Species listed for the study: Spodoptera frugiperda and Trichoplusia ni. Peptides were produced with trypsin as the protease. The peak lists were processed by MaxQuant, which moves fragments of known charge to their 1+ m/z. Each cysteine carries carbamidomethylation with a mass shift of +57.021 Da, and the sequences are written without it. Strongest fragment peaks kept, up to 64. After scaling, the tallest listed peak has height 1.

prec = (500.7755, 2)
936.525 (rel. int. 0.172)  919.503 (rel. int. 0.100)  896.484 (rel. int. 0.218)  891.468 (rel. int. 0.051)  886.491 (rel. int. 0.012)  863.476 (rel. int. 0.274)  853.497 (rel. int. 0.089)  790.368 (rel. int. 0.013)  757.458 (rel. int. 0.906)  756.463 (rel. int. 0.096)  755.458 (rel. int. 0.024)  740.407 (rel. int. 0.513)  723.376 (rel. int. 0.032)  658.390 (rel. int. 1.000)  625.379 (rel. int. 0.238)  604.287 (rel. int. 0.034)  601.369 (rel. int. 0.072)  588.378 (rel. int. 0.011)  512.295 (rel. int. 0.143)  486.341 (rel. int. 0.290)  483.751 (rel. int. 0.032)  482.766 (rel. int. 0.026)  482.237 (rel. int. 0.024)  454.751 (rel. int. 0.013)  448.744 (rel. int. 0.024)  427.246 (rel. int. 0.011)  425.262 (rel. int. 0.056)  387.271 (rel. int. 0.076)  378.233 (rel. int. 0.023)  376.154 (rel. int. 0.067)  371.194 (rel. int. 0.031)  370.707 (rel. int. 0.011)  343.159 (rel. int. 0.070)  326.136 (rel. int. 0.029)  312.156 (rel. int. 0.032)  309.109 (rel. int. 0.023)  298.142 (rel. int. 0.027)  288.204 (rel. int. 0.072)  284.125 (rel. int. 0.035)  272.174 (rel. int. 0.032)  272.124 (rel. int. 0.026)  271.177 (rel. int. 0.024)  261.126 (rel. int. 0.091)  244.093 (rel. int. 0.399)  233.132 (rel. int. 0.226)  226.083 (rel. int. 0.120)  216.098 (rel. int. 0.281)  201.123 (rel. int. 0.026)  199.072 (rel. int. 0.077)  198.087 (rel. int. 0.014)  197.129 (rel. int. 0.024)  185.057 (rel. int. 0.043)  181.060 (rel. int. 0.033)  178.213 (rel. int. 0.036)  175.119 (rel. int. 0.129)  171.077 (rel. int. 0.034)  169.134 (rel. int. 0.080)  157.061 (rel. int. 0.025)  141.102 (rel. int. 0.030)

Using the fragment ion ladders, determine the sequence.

Neutral precursor mass: 999.536 Da, from m/z 500.7755 at charge 2+.

With water plus a proton (19.018) as the starting point, the y ladder from the C-terminus reads:
y1 175.119: +156.101 = R
y2 288.204: +113.085 = L/I
y3 387.271: +99.067 = V
y4 486.341: +99.070 = V
y5 601.369: +115.028 = D
y6 658.390: +57.021 = G
y7 757.458: +99.068 = V
Last y ion to whole peptide (MH+): 243.09 = a gap consistent with D + Q, or E + N, or G + W

b ladder (N-terminus first), start = proton (1.007):
b2 244.093: +243.086 = a gap consistent with D + Q, or E + N, or G + W
b3 343.159: +99.066 = V

These steps get as far as <gap 243.086>VGDVVLR, leaving the gaps open. L stands for leucine or isoleucine, which have the same mass.

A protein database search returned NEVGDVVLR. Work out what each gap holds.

The gap of 243.086 is NE, calculated 243.086.
Calculated mass 999.535 Da; observed 999.536 Da.

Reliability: confident, 99%
Assigned peaks: 658.390 (y(6)), 757.458 (y(7)), 244.093 (b(2)), 486.341 (y(4)), 216.098 (a(2)), 175.119 (y(1)), 226.083 (b(2)-H2O), 387.271 (y(3)), 288.204 (y(2)), 601.369 (y(5)), 343.159 (b(3)), 371.194 (internal VGDV), 326.136 (b(3)-NH3), 272.124 (internal VGD), 271.177 (y(2)-NH3)